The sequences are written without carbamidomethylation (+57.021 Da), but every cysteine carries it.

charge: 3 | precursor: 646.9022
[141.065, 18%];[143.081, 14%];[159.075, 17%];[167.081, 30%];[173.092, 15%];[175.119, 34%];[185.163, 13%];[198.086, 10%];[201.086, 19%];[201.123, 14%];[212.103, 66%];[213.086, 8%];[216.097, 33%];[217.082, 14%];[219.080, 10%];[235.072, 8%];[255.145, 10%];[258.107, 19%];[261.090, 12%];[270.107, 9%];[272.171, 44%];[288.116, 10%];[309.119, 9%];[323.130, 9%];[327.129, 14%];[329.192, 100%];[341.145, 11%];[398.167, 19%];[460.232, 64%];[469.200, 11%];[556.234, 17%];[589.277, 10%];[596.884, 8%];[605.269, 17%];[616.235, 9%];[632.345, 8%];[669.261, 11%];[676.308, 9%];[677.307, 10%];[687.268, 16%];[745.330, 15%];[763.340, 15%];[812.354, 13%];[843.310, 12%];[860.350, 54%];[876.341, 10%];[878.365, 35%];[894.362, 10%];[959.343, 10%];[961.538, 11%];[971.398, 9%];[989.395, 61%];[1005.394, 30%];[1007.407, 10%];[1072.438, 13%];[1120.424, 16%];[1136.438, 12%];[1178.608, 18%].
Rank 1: AS(+79.97)AEGASMM(+15.99)EDSSEMGPR 0.40; alternatively ASAEGASMM(+15.99)EDS(+79.97)SEMGPR 0.25; alternatively ASAEGAS(+79.97)MM(+15.99)EDSSEMGPR 0.20; alternatively AS(+79.97)AEGASM(+15.99)MEDSSEMGPR 0.10
Localization is not certain.
Precursor neutral mass: 1937.685 Da
Marked peaks, taking the likeliest candidate: y3 329.192, b3-H3PO4 212.103, y4 460.232, y9-H2O 989.395, y8-H2O 860.350, y2 272.171, y8 878.365, y1 175.119, int(GAS) 216.097, b5-H3PO4 398.167, int(AEG) 258.107, int(AE) 201.086, b2-H3PO4 141.065, b7-H3PO4 556.234, int(AS) 159.075, b8-H3PO4 687.268, y7 763.340, y7-H2O 745.330, int(AE-CO) 173.092, int(SE) 217.082, int(EM) 261.090, y10-H2O 1136.438, b6-H3PO4 469.200, b4-H3PO4 341.145, int(GAS-H2O) 198.086, y9 1007.407, y5 589.277, int(SM) 219.080, y2-NH3 255.145, y6 676.308

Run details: Source organism: Xenopus tropicalis. Sample details: material: whole embryo lysate, soluble fraction; genotype: wild type; treatment: uninjected control; time: stage 10. The instrument in this experiment was LTQ Orbitrap Elite.